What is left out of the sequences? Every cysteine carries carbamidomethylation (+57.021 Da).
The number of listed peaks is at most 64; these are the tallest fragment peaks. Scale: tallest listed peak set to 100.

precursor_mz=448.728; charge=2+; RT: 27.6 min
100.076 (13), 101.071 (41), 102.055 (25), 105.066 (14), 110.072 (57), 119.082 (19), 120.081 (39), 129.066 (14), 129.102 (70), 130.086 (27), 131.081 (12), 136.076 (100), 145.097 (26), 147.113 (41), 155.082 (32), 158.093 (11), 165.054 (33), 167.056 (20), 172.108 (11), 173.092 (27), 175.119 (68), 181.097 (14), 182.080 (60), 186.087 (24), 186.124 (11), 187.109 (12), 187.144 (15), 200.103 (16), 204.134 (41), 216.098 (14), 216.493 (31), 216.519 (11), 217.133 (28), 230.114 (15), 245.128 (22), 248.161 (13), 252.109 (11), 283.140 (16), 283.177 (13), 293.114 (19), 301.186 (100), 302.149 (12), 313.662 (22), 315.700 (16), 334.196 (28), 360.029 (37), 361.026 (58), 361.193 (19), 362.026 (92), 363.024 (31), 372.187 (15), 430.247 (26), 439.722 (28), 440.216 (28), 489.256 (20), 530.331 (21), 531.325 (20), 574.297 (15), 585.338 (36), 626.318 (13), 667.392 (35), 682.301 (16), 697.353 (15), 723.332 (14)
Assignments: y1 147.113, b2 186.124, b4 372.187, y1-H2O 129.102, y1-NH3 130.086, b3-H2O 283.140, parent-H2O++ 439.722, parent-NH3++ 440.216, imm. Y 136.076
Proposed peptides:
  KGDANTYK - likely

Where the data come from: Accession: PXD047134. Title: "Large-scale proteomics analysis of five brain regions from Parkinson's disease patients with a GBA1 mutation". Taxonomy: Homo sapiens. Conditions of this sample: material: brain tissue; clinical group: control. Proteins were proteolysed with trypsin. Peptides were fragmented with HCD and the spectra were recorded on Q Exactive HF.